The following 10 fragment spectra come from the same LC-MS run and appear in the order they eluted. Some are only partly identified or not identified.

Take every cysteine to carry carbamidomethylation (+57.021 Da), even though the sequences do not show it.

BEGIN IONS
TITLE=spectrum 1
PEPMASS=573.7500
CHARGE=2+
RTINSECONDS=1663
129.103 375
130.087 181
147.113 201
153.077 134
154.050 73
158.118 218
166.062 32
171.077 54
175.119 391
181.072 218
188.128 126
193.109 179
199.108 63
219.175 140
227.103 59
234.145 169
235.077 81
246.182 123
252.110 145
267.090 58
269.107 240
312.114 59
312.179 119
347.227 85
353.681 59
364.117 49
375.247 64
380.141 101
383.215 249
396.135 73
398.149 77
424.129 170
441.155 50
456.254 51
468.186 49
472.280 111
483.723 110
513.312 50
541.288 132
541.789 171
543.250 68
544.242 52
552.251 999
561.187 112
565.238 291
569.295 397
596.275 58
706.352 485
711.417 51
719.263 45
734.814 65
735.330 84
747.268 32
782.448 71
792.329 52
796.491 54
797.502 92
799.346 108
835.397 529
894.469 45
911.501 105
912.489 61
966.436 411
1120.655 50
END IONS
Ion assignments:
mz,ion
175.119,y1+ +R
312.179,y2+ +H
383.215,y3+ +A
569.295,y4+ +W
706.352,y5+ +H
353.681,y5++
835.397,y6+ +E
966.436,y7+ +M
483.723,y7++
181.072,b1+ +[Carbamyl]-H
312.114,b2+ +M
441.155,b3+ +E
153.077,a1+
565.238,precursor-NH3++
380.141,internal-MEH-H2O
398.149,internal-MEH
Sequences that fit:
1. [Carbamyl]-HMEHWAHR	strong, 90%

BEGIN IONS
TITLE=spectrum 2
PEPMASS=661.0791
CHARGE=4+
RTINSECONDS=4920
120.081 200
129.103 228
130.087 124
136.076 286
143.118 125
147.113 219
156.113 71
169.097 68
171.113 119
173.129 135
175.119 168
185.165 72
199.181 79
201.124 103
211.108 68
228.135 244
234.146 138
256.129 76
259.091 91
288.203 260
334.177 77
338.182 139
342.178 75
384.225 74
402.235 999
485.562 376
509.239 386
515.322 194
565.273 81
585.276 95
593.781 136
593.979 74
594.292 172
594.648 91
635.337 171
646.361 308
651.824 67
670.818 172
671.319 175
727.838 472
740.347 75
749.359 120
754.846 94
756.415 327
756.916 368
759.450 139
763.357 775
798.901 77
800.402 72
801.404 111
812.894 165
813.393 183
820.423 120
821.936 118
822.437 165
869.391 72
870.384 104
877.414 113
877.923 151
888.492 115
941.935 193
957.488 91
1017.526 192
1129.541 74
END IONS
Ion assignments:
mz,ion
147.113,y1+ +K
234.146,y2+ +S
402.235,y4+ +PA
515.322,y5+ +I
646.361,y6+ +M
759.450,y7+ +I
888.492,y8+ +E
1017.526,y9+ +Q[Deamidated]
820.423,b8+
957.488,b9+ +H
1129.541,b11+ +GD
565.273,b11++
593.781,b12++ +G
670.818,b14++ +PG
727.838,b15++ +N
485.562,b15+++
763.357,b16++ +A
509.239,b16+++
812.894,b17++ +V
877.414,b18++ +Q[Deamidated]
585.276,b18+++
941.935,b19++ +E
129.103,y1-H2O+
130.087,y1-NH3+
384.225,y4-H2O+
754.846,b16-NH3++
143.118,internal-AV-CO
169.097,internal-PA
171.113,internal-AV
256.129,internal-PAS
259.091,internal-Q[Deamidated]E
342.178,internal-GNAV
120.081,immonium F
671.319,b14++ iso1
813.393,b17++ iso1
877.923,b18++ iso1
Sequences that fit:
1. GRPAPGFHHGDGPGNAVQ[Deamidated]EIMIPASK	very strong, 99%

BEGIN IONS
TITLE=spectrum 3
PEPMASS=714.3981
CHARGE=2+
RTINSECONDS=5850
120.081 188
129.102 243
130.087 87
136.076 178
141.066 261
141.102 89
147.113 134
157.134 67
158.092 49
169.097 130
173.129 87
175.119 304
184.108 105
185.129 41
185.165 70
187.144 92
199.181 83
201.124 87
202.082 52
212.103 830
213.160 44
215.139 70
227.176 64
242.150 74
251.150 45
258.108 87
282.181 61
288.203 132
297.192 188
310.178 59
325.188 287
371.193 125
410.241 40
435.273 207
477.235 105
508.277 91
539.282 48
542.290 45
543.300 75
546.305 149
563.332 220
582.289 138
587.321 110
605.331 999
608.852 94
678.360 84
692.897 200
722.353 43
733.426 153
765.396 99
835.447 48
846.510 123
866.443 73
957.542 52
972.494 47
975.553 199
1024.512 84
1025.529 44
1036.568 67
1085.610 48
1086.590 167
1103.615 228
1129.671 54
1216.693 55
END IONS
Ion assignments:
mz,ion
147.113,y1+ +K
310.178,y2+ +Y
508.277,y4+ +PT
605.331,y5+ +P
733.426,y6+ +K
846.510,y7+ +L
975.553,y8+ +E
1103.615,y9+ +Q
1216.693,y10+ +I
608.852,y10++
141.066,b1+ +[Carbamyl]-P
212.103,b2+ +A
325.188,b3+ +I
582.289,b5+ +QE
129.102,y1-H2O+
130.087,y1-NH3+
587.321,y5-H2O+
957.542,y8-H2O+
1085.610,y9-H2O+
1086.590,y9-NH3+
543.300,y9-H2O++
184.108,a2+
297.192,a3+
157.134,internal-AI-CO
185.129,internal-AI
242.150,internal-IQ
258.108,internal-QE
371.193,internal-IQE
136.076,immonium Y
Sequences that fit:
1. [Carbamyl]-PAIQELKPPTYK	very strong, 99%

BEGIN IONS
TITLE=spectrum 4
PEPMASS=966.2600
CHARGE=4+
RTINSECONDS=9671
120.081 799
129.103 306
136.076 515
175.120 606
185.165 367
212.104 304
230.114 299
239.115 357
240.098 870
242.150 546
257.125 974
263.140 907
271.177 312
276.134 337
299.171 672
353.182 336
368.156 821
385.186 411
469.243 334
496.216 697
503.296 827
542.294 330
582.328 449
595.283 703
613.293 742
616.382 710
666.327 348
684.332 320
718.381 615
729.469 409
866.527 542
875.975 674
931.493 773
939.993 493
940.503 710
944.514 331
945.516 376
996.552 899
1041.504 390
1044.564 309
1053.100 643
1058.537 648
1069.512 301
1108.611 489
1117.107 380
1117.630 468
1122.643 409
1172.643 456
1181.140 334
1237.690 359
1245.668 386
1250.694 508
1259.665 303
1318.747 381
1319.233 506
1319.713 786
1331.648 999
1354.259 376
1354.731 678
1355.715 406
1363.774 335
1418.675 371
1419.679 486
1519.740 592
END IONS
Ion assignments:
mz,ion
175.120,y1+ +R
503.296,y4+ +SLQ
616.382,y5+ +L
729.469,y6+ +L
866.527,y7+ +H
1122.643,y9+ +QQ
1250.694,y10+ +Q
1363.774,y11+ +L
875.975,y14++ +MQQ
939.993,y15++ +Q
996.552,y16++ +L
1053.100,y17++ +L
1117.107,y18++ +Q
1181.140,y19++ +Q
613.293,b5+
684.332,b6+ +A
1041.504,b9+ +TQQ
931.493,y15-NH3++
1044.564,y17-NH3++
1108.611,y18-NH3++
1172.643,y19-NH3++
240.098,b2-H2O+
368.156,b3-H2O+
496.216,b4-H2O+
595.283,b5-H2O+
666.327,b6-H2O+
230.114,a2+
242.150,internal-QL
257.125,internal-QQ
276.134,internal-FQ
299.171,internal-QVA
385.186,internal-QQQ
120.081,immonium F
940.503,y15++ iso1
Sequences that fit:
1. EQQQVATQQLAFQQQLLQMQQLQQQHLLSLQR picked at isotope +1	moderate, 70%
2. EQQQVATQQLAFQ[Deamidated]QQLLQMQQLQQQHLLSLQR	very weak, 15%

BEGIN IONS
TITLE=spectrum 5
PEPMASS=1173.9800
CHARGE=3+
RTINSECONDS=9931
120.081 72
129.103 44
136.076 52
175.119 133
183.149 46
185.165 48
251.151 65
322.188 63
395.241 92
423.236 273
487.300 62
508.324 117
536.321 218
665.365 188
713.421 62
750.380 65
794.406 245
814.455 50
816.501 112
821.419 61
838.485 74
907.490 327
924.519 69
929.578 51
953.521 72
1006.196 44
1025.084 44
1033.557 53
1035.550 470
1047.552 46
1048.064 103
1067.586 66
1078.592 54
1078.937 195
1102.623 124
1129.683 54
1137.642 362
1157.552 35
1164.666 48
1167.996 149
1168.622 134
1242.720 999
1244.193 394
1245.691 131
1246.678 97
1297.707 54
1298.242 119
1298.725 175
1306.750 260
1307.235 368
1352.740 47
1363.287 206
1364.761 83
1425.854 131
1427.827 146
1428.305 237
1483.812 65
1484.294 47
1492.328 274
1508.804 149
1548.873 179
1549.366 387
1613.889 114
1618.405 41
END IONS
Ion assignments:
mz,ion
175.119,y1+ +R
816.501,y8+
929.578,y9+ +L
1129.683,y11+ +SL
1425.854,y14+ +PQA
713.421,y14++
1025.084,y19++
1137.642,y21++ +PQ
1242.720,y23++ +PL
1306.750,y24++ +Q
1363.287,y25++ +L
1427.827,y26++ +E
1492.328,y27++ +E
1548.873,y28++ +L
423.236,b4+
536.321,b5+ +L
665.365,b6+ +E
794.406,b7+ +E
907.490,b8+ +L
1035.550,b9+ +Q
1245.691,b11+ +PL
1047.552,b18++
1298.242,y24-NH3++
1483.812,y27-NH3++
395.241,a4+
508.324,a5+
1167.996,precursor-NH3+++
251.151,internal-HL
322.188,internal-LAH
1549.366,y28++ iso1
Sequences that fit:
1. TLAHLEELQPLPQRPSPWPQASLLGATVTVLR picked at isotope +1	strong, 90%

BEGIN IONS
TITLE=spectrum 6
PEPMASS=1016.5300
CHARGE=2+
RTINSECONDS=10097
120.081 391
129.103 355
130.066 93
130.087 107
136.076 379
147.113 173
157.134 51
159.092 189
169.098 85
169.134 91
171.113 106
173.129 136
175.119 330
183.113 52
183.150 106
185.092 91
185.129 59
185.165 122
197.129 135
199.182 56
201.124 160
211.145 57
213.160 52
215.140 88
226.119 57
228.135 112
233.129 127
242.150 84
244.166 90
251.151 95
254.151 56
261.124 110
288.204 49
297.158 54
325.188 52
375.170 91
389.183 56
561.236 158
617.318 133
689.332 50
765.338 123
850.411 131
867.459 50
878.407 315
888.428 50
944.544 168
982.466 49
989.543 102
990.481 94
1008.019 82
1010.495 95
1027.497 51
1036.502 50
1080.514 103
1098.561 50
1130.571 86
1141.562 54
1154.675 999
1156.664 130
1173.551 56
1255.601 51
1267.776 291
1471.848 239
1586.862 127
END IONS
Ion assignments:
mz,ion
175.119,y1+ +R
617.318,y5+
944.544,y8+ +TLI
1154.675,y10+ +PI
1267.776,y11+ +L
1471.848,y13+ +GF
1586.862,y14+ +D
375.170,b3+ +KMD
561.236,b5+ +AD
765.338,b7+ +GF
878.407,b8+ +L
850.411,a8+
1008.019,precursor-NH3++
157.134,internal-IA-CO
183.150,internal-LP-CO
185.129,internal-IA
197.129,internal-IT-H2O
211.145,internal-LP
215.140,internal-IT
120.081,immonium F
Sequences that fit:
1. KMDADGFLPITLIASFHR	strong, 90%

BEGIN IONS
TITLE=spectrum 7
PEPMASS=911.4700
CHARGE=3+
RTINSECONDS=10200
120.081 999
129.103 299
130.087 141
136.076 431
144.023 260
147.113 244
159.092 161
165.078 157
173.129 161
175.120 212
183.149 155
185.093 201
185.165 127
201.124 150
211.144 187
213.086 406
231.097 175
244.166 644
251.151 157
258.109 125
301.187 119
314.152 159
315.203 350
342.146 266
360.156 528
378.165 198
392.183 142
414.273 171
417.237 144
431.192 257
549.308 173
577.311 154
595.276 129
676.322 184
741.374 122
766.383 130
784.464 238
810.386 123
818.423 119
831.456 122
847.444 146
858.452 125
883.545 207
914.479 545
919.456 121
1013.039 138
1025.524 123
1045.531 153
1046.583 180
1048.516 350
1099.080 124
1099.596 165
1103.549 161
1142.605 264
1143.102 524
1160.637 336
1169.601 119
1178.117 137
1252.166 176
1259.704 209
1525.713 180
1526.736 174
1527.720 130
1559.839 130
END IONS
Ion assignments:
mz,ion
147.113,y1+ +K
244.166,y2+ +P
315.203,y3+ +A
414.273,y4+ +V
784.464,y7+ +Q[Deamidated]QI
1046.583,y9+ +YV
1160.637,y10+ +N
1259.704,y11+ +V
1559.839,y14+ +SNV
1013.039,y18++
1099.080,y20++ +TA
1142.605,y21++ +S
1178.117,y22++ +A
231.097,b2+ +ET
378.165,b3+ +F
129.103,y1-H2O+
130.087,y1-NH3+
1169.601,y22-NH3++
213.086,b2-H2O+
360.156,b3-H2O+
431.192,b4-H2O+
251.151,internal-LH
258.109,internal-Q[Deamidated]Q
392.183,internal-YVQ[Deamidated]
120.081,immonium F
136.076,immonium Y
1143.102,y21++ iso1
Sequences that fit:
1. ETFASTASQLHSNVVNYVQ[Deamidated]QIVAPK	weak, 60%
2. ETFASTASQLHSNVVNYVQQ[Deamidated]IVAPK	very weak, 35%

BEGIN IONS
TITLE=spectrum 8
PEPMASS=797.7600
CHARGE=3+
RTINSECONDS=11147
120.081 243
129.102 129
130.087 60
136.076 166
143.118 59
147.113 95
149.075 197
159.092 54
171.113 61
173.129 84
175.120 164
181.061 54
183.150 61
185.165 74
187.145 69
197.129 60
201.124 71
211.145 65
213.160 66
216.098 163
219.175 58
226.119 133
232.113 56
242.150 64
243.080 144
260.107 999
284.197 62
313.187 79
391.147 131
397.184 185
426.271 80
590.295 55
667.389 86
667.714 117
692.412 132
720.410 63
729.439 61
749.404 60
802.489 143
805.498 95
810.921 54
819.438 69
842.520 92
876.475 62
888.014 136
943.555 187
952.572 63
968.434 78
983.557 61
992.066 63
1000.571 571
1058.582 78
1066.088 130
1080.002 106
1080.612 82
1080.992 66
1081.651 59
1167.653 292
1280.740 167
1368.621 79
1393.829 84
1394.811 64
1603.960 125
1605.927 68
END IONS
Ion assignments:
mz,ion
175.120,y1+ +R
729.439,y6+
842.520,y7+ +L
943.555,y8+ +T
1080.612,y9+ +H
1167.653,y10+ +S
1280.740,y11+ +L
1393.829,y12+ +L
1603.960,y14+ +PL
802.489,y14++
888.014,y16++ +GN
1000.571,y18++ +PQ
1066.088,y19++ +M
260.107,b2+ +MQ
391.147,b3+ +M
992.066,y18-NH3++
243.080,b2-NH3+
232.113,a2+
173.129,internal-LS-CO
183.150,internal-PL-CO
201.124,internal-LS
211.145,internal-PL
226.119,internal-PQ
242.150,internal-LQ
397.184,internal-PQGN
Sequences that fit:
1. MQMPQGNPLLLSHTLQELLAR picked at isotope +1	strong, 90%

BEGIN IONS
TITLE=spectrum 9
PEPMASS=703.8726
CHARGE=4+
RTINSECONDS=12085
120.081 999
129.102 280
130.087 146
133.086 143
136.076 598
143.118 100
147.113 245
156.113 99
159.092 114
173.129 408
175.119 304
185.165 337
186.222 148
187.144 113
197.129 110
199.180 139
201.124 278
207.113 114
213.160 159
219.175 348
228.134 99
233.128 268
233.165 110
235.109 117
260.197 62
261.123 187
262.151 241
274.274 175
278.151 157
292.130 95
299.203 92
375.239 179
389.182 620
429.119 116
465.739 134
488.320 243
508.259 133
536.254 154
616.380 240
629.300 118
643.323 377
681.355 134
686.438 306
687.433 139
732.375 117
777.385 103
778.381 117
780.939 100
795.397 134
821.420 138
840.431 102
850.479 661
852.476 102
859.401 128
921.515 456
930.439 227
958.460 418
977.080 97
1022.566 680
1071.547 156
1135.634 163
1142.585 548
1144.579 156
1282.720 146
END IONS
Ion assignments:
mz,ion
175.119,y1+ +R
262.151,y2+ +S
375.239,y3+ +I
488.320,y4+ +L
616.380,y5+ +Q
850.479,y7+ +FS
921.515,y8+ +A
1022.566,y9+ +T
1135.634,y10+ +L
1282.720,y11+ +F
213.160,b2+ +VI
681.355,b6+
795.397,b7+ +N
958.460,b8+ +Y
1071.547,b9+ +L
1142.585,b10+ +A
777.385,b7-H2O+
778.381,b7-NH3+
185.165,a2+
173.129,internal-IS-CO
201.124,internal-IS
207.113,internal-FS-CO
233.128,internal-PY-CO
235.109,internal-FS
261.123,internal-PY
292.130,internal-YQ
389.182,internal-PYQ
536.254,internal-PYQF
120.081,immonium F
136.076,immonium Y
Sequences that fit:
1. VITEHTNYLAPYQFLTAFSQLISR	very strong, 99%

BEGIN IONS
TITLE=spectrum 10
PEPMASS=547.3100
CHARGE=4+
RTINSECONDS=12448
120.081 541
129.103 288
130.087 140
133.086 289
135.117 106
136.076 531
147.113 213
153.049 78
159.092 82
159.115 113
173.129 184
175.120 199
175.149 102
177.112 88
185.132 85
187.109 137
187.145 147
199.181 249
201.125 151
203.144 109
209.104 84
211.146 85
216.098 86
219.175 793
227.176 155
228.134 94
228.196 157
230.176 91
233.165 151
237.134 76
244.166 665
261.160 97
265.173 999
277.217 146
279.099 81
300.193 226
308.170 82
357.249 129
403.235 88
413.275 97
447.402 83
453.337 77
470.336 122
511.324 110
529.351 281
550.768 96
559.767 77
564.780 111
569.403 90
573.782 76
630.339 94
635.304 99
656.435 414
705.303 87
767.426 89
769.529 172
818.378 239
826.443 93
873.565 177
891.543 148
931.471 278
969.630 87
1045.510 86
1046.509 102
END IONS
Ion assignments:
mz,ion
147.113,y1+ +K
244.166,y2+ +P
357.249,y3+ +L
470.336,y4+ +L
569.403,y5+ +V
656.435,y6+ +S
769.529,y7+ +L
969.630,y9+ +SL
279.099,b2+ +YD
705.303,b6+
818.378,b7+ +L
931.471,b8+ +I
1045.510,b9+ +N
573.782,b10++ +T
129.103,y1-H2O+
130.087,y1-NH3+
564.780,b10-H2O++
300.193,internal-LSV
413.275,internal-LLSV
120.081,immonium F
136.076,immonium Y
1046.509,b9+ iso1
Sequences that fit:
1. YDAAHFLINTASLLSVLLPK	very strong, 99%

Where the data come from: The sample was prepared from Homo sapiens. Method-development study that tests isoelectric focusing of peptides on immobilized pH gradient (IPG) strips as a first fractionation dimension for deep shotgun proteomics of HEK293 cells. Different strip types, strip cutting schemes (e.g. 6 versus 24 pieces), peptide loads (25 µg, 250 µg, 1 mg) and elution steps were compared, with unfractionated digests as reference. Protein cleavage by trypsin. Fragment ions were generated by HCD.